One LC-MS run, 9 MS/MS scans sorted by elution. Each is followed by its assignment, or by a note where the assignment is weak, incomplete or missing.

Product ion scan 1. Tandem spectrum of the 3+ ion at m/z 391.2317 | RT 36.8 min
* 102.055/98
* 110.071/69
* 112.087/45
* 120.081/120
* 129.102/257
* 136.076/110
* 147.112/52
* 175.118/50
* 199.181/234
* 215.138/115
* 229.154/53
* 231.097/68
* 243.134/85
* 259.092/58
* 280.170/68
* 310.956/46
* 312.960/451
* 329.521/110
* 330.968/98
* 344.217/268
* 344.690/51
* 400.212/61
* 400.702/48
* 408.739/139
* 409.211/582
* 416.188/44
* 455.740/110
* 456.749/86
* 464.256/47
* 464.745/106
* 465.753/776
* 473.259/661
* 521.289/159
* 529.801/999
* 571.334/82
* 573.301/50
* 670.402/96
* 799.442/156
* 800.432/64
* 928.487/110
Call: LLEEVRERK, 99%
From protein: Unconventional myosin-If (MYO1F, O00160)
Position in protein: 684-692
Measured neutral mass: 1170.673 Da
Peaks accounted for:
- y1, 147.112
- y5 2+, 344.217
- y6 2+, 408.739
- y7 2+, 473.259
- y8 2+, 529.801
- y1-H2O, 129.102
- y4-NH3, 571.334
- y5-NH3, 670.402
- y6-NH3, 799.442
- y7-NH3, 928.487
- y7-H2O 2+, 464.256
- y7-NH3 2+, 464.745
- y8-NH3 2+, 521.289
- a2, 199.181
- internal-LE-CO, 215.138
- internal-EE-CO, 231.097
- internal-LE, 243.134
- internal-EE, 259.092
- immonium E, 102.055
- immonium R-NH3, 112.087

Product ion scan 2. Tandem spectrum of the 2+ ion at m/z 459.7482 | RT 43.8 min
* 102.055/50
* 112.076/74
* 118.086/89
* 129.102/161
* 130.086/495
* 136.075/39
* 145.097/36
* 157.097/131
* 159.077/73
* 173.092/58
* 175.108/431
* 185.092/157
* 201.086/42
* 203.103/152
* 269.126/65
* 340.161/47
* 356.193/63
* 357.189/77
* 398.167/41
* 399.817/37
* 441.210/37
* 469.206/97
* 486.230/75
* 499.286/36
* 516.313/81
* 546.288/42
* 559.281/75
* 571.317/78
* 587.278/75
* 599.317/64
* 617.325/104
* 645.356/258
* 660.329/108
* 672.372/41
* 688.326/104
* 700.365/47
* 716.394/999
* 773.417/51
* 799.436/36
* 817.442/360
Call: TTAEREIV, 99%
Measured neutral mass: 917.482 Da
Peaks accounted for:
- y1, 118.086
- y4, 516.313
- y5, 645.356
- y6, 716.394
- y7, 817.442
- b2, 203.103
- b5, 559.281
- b6, 688.326
- y4-NH3, 499.286
- y7-H2O, 799.436
- b2-H2O, 185.092
- a2, 175.108
- a6, 660.329
- internal-TA-CO, 145.097
- internal-TA, 173.092
- internal-AE, 201.086
- internal-AER, 357.189
- internal-AERE, 486.230
- immonium E, 102.055

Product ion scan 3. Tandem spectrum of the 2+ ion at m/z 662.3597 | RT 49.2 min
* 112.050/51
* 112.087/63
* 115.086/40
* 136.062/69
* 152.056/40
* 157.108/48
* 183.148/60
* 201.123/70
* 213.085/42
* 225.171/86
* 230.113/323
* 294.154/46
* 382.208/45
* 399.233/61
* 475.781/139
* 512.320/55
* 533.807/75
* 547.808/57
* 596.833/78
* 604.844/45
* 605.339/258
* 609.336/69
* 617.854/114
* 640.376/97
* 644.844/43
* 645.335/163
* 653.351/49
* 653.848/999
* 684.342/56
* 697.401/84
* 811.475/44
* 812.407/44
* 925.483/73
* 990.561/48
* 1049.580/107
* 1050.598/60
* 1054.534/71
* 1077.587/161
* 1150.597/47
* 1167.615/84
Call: RLELQGPRGSPN, 99%
From protein: Nucleolin (NCL, P19338)
Position in protein: 554-565
Measured neutral mass: 1322.705 Da
Peaks accounted for:
- y2, 230.113
- y7, 684.342
- y8, 812.407
- y9, 925.483
- y10, 1054.534
- y11, 1167.615
- b3, 399.233
- b4, 512.320
- b5, 640.376
- b6, 697.401
- b8 2+, 475.781
- b10 2+, 547.808
- y2-NH3, 213.085
- y11-NH3, 1150.597
- b3-NH3, 382.208
- b9-NH3, 990.561
- b10-NH3, 1077.587
- p-H2O 2+, 653.351
- p-NH3 2+, 653.848
- immonium R-NH3, 112.087

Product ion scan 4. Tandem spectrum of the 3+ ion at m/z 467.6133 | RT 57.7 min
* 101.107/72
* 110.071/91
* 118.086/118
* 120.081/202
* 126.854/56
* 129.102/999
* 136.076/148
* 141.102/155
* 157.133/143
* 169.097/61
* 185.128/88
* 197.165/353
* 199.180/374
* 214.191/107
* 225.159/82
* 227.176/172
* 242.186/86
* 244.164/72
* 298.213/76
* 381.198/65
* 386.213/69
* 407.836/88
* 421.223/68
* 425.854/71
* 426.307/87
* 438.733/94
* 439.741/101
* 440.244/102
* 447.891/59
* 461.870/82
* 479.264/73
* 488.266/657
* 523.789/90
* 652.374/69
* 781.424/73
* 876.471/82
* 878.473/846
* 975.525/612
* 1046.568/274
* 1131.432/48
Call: KIIAPPERKYSV, 99%
Measured neutral mass: 1399.818 Da
Peaks accounted for:
- y1, 118.086
- y5, 652.374
- y6, 781.424
- y7, 878.473
- y7 2+, 439.741
- y8, 975.525
- y8 2+, 488.266
- y9, 1046.568
- y9 2+, 523.789
- b2, 242.186
- b4, 426.307
- y8-H2O 2+, 479.264
- b2-NH3, 225.159
- a1, 101.107
- a2, 214.191
- internal-AP-CO, 141.102
- internal-IA-CO, 157.133
- internal-AP, 169.097
- internal-IA, 185.128
- internal-II-CO, 199.180
- internal-II, 227.176
- internal-IIA, 298.213
- immonium Y, 136.076
- y7 2+ M+1, 440.244

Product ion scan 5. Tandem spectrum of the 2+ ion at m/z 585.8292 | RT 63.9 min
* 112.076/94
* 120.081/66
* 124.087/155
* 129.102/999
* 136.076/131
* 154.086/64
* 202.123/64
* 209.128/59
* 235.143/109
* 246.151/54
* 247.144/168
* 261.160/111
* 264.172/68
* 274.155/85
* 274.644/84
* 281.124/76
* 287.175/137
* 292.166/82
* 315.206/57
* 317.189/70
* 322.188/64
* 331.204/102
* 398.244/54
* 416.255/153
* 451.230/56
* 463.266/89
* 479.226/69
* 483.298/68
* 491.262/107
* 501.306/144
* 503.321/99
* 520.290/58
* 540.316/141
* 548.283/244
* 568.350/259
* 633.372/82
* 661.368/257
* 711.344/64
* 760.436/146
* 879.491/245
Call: KYPIEHGIIT, 60%; or something else, 40%
Measured neutral mass: 1169.644 Da
Peaks accounted for:
- y5, 540.316
- y8, 879.491
- b2, 292.166
- b2-H2O, 274.155
- a2, 264.172
- immonium Y, 136.076

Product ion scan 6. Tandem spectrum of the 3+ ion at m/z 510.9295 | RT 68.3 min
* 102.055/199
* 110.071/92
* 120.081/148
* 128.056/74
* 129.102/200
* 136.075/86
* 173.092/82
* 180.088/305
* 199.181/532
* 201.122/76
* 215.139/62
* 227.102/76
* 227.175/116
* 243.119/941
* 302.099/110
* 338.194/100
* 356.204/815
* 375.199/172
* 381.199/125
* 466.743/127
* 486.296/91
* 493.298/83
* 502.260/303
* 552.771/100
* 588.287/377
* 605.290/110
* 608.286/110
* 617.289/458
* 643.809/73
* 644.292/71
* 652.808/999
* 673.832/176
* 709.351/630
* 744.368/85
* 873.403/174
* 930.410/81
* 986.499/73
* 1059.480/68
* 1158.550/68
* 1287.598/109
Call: IIEGDLERTEERA, 99%
From protein: Tropomyosin alpha-3 chain (TPM3, P06753)
Position in protein: 172-184
Measured neutral mass: 1529.767 Da
Peaks accounted for:
- y3, 375.199
- y5, 605.290
- y6 2+, 381.199
- y8 2+, 502.260
- y10 2+, 588.287
- y11 2+, 652.808
- y12 2+, 709.351
- b2, 227.175
- y6-NH3, 744.368
- y7-NH3, 873.403
- y8-NH3, 986.499
- y10-NH3, 1158.550
- y11-H2O 2+, 643.809
- y11-NH3 2+, 644.292
- a2, 199.181
- internal-EGD, 302.099
- immonium E, 102.055

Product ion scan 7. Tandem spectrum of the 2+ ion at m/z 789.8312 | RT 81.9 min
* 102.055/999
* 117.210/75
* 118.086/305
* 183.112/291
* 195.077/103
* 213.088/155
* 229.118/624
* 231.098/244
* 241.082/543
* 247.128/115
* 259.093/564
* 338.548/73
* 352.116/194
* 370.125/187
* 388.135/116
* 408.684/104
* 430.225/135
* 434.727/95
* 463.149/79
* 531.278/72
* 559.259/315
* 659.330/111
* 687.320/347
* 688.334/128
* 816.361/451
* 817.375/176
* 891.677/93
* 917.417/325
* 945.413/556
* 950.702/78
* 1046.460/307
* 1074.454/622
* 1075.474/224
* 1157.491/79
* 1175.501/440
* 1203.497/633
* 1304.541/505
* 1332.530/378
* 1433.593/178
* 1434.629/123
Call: RSWEQEEEEEEV, 99%
From protein: Apolipoprotein B receptor (APOBR, Q0VD83)
Position in protein: 174-185
Measured neutral mass: 1577.648 Da
Peaks accounted for:
- y1, 118.086
- y2, 247.128
- b3, 430.225
- b4, 559.259
- b5, 687.320
- b6, 816.361
- b6 2+, 408.684
- b7, 945.413
- b8, 1074.454
- b9, 1203.497
- b10, 1332.530
- y2-H2O, 229.118
- a5, 659.330
- a8, 1046.460
- a9, 1175.501
- a10, 1304.541
- internal-EE-CO, 231.098
- internal-EE-H2O, 241.082
- internal-EE, 259.093
- internal-EEE-H2O, 370.125
- internal-EEE, 388.135
- immonium E, 102.055

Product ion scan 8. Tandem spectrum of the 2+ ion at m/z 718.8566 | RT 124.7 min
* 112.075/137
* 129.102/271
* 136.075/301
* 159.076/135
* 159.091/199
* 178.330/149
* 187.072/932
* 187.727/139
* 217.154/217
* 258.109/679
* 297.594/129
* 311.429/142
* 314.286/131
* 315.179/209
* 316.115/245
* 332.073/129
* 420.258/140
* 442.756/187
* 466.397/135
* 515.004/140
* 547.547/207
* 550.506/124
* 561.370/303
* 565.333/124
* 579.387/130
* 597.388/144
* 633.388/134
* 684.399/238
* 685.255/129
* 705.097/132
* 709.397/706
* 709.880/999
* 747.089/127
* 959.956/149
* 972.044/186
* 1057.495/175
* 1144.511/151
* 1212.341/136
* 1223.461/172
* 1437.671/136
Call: ADALGEEWKGYVV, 85%; or something else, 15%
From protein: Small ribosomal subunit protein eS6 (RPS6, P62753)
Position in protein: 38-50
Measured neutral mass: 1435.699 Da
Peaks accounted for:
- y2, 217.154
- y5, 565.333
- b2, 187.072
- b3, 258.109
- b10, 1057.495
- a2, 159.076
- internal-GEE, 316.115
- immonium Y, 136.075
- immonium W, 159.091

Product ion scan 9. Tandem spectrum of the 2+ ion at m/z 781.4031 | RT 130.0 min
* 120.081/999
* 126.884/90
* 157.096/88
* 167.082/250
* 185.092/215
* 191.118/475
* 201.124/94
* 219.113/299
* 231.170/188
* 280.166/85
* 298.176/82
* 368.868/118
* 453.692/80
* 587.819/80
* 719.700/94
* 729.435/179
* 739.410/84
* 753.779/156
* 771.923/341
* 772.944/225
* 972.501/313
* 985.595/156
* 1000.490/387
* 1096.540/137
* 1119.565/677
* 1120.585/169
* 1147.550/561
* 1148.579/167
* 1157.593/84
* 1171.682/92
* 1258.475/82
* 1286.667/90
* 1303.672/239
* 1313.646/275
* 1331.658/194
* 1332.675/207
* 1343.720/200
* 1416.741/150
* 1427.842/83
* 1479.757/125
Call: FAGDDAPRAVFPSIV, 90%
Measured neutral mass: 1560.792 Da
Peaks accounted for:
- y2, 231.170
- y9, 985.595
- y12, 1286.667
- y13, 1343.720
- b2, 219.113
- b10, 1000.490
- b11, 1147.550
- b13, 1331.658
- b13-H2O, 1313.646
- a2, 191.118
- a11, 1119.565
- internal-PS-CO, 157.096
- internal-PS-H2O, 167.082
- internal-PS, 185.092
- internal-SI, 201.124
- internal-PSI-H2O, 280.166
- internal-PSI, 298.176
- immonium F, 120.081

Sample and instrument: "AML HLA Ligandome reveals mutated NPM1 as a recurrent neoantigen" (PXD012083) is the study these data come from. Organism of origin: Homo sapiens. Recorded for this sample: material: peripheral blood mononuclear cells; clinical group: acute myeloid leukemia; extract: HLA-bound peptides (immunoprecipitation). Note that the peptides were measured with no protease digestion. Fragment ions were generated by HCD.